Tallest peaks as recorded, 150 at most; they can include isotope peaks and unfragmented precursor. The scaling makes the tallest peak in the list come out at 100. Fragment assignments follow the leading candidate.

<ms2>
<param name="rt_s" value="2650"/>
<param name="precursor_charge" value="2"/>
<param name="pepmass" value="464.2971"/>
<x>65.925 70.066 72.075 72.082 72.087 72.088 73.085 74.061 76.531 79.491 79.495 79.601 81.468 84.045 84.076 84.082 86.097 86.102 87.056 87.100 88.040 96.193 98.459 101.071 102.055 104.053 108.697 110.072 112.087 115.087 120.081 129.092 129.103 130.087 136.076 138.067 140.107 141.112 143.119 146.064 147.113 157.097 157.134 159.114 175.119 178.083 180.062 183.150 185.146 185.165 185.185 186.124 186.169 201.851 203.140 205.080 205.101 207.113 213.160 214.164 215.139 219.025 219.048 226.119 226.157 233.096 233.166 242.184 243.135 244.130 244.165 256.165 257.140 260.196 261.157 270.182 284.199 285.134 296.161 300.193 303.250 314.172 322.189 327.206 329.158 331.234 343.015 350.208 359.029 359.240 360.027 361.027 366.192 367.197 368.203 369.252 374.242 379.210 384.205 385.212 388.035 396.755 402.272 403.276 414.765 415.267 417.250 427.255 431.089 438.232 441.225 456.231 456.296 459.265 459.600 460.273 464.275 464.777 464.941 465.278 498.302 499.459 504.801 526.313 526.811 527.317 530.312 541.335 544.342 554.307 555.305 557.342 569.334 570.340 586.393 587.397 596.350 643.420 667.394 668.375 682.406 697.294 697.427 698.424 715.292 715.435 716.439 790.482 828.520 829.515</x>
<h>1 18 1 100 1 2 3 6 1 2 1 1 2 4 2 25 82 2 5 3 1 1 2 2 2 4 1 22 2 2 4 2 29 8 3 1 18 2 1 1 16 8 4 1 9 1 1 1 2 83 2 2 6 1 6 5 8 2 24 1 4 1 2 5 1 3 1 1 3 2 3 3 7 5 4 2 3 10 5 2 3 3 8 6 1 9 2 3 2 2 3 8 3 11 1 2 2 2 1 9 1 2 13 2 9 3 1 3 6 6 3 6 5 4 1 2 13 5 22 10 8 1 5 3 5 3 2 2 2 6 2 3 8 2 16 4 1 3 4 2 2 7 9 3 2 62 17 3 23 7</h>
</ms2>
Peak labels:
ion	m/z
y1	147.113
y2	260.196
y3	331.234
y4	402.272
y5	586.393
y6	715.435
y7	828.520
y7++	414.765
b2	213.160
y1-H2O	129.103
y1-NH3	130.087
y2-H2O	242.184
y6-H2O	697.427
a2	185.165
internal-LE-CO	215.139
internal-LE	243.135
internal-K[Propionyl]A	256.165
internal-EK[Propionyl]-H2O	296.161
internal-EK[Propionyl]	314.172
internal-K[Propionyl]AA	327.206
internal-EK[Propionyl]A-H2O	367.197
internal-EK[Propionyl]A	385.212
internal-LEK[Propionyl]	427.255
immonium V	72.082
immonium E-H2O	84.045
immonium K-NH3	84.082
immonium L/I	86.097
immonium E	102.055
immonium V M+1	73.085
immonium L/I M+1	87.100
a2 M+1	186.169
b2 M+1	214.164
internal-EK[Propionyl]A-H2O M+1	368.203
y4 M+1	403.276
y7++ M+1	415.267
y5 M+1	587.397
y6-H2O M+1	698.424
y6 M+1	716.439
Best hit: VLEK[Propionyl]AALK (90%)
Mods: propionylation on K4
Formula: C43H78N10O12
Monoisotopic mass: 926.5801 Da
Precursor error: -0.5 ppm
Explained intensity: 59%
Bond coverage: 7 of 7
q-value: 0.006
Taxon: Homo sapiens
Observed mass: 926.580 Da

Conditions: The biological source of the sample is Homo sapiens. The study asks how pediatric glioma histone H3.3 mutations (K27M, G34R, G34V) affect histone modifications alongside aberrant DNA repair. U2OS cells expressing SNAP-tagged wild-type or mutant H3.3 were extracted, and histone bands were profiled for post-translational modifications by label-free LC-MS/MS, with solvent blanks included. Conditions of this sample: strain: U2OS; material: cells (histone gel bands from total extract). Protease used: trypsin. The peptide ions were fragmented by HCD; the mass spectrometer was Q Exactive HF.